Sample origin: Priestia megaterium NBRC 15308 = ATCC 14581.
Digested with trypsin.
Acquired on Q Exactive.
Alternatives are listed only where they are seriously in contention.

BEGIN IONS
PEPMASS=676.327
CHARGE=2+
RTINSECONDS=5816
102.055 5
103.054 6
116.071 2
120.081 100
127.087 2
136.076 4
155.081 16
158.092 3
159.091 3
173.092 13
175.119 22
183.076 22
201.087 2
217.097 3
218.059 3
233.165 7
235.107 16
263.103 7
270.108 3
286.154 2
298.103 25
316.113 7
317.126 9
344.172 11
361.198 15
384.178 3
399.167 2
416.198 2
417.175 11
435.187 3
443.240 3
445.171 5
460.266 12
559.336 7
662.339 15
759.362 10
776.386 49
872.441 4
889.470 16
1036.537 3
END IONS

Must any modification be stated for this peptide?
No, nothing to report.

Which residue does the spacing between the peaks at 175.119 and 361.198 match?
With a residue mass of 186.079, tryptophan (W) matches the gap of 186.079.

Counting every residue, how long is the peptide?
11 residues in total.

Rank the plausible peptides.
{"EADFINCVVWR": "strong", "EADFLNCVVWR": "very weak"}

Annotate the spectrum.
a1 102.055; immonium F 120.081; y1-NH3 158.092; immonium W 159.091; a2 173.092; y1 175.119; b2-H2O 183.076; b2 201.087; internal NC 218.059; internal DF-CO 235.107; internal DF 263.103; internal VW 286.154; b3-H2O 298.103; b3 316.113; internal NCV 317.126; y2-NH3 344.172; y2 361.198; internal NCVV 416.198; y3-NH3 443.240; b4-H2O 445.171; y3 460.266; y4 559.336; y5 662.339; y6-NH3 759.362; y6 776.386; y7-NH3 872.441; y7 889.470; y8 1036.537

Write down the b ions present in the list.
b2 and b3.

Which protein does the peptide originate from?
Single-stranded DNA-binding protein (ssb, A0A0B6A5N1), residues 45 to 55.